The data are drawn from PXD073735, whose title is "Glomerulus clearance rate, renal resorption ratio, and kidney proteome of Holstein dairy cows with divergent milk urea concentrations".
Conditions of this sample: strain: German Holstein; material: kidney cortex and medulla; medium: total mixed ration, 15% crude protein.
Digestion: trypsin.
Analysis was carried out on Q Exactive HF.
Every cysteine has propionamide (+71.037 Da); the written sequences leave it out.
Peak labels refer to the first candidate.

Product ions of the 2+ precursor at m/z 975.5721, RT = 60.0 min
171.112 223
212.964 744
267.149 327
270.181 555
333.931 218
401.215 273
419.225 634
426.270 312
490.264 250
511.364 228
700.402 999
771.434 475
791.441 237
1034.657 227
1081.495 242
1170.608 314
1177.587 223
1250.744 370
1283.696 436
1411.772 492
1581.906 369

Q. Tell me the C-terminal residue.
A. K = lysine.

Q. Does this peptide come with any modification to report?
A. None.

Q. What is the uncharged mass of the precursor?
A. It comes to 1949.130 Da, via (m/z − 1.00728) × 2.

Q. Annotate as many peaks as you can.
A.
- 419.23: y4
- 490.26: y5
- 700.40: y7
- 771.43: y8
- 1170.61: y12
- 1283.70: y13
- 1411.77: y14
- 1581.91: y16
- 791.44: y16++
- 171.11: b2
- 270.18: b3
- 426.27: b5
- 1250.74: b13
- 401.22: y4-H2O

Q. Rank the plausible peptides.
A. GIVVGIKLDQGVAPLAGTNK
Assignment confidence: secure, 99%

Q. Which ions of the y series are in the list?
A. y4, y5, y7, y8, y12, y13, y14 and y16.

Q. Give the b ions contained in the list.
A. b2, b3, b5 and b13.

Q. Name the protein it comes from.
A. Fructose-bisphosphate aldolase B (ALDOB, Q3T0S5), residues 102 to 121.

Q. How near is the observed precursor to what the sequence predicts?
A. The error is -0.7 ppm relative to the theoretical m/z of 975.5728.